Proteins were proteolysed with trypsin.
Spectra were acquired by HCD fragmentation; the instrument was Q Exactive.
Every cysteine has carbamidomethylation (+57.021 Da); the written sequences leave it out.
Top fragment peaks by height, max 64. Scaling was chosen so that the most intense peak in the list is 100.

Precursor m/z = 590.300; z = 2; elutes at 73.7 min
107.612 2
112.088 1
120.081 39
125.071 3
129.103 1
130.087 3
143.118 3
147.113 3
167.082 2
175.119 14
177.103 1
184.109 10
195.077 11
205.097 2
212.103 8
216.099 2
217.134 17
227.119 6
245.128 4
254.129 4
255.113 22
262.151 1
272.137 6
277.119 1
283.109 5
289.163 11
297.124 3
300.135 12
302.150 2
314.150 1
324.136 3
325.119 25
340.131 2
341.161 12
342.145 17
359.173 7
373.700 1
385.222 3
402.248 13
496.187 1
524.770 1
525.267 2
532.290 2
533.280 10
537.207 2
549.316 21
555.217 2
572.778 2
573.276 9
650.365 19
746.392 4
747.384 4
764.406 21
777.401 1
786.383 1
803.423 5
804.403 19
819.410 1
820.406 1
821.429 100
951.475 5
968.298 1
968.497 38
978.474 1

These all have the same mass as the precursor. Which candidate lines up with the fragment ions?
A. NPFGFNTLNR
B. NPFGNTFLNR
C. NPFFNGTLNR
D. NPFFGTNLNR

Choose B, NPFGNTFLNR.

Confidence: 0.99
Annotation:
y1: 175.119
y2: 289.163
y3: 402.248
y4: 549.316
y5: 650.365
y6: 764.406
y7: 821.429
y8: 968.497
y9(2+): 533.280
b2: 212.103
b3: 359.173
y2-NH3: 272.137
y3-NH3: 385.222
y4-NH3: 532.290
y6-H2O: 746.392
y6-NH3: 747.384
y6-H2O(2+): 373.700
y7-H2O: 803.423
y7-NH3: 804.403
y8-NH3: 951.475
y9-NH3(2+): 524.770
b2-NH3: 195.077
b3-H2O: 341.161
b3-NH3: 342.145
a2: 184.109
internal FG-CO: 177.103
internal FG: 205.097
internal NT: 216.099
internal PF-CO: 217.134
internal PF: 245.128
internal PFG: 302.150
Imm-R-NH3: 112.088
Imm-F: 120.081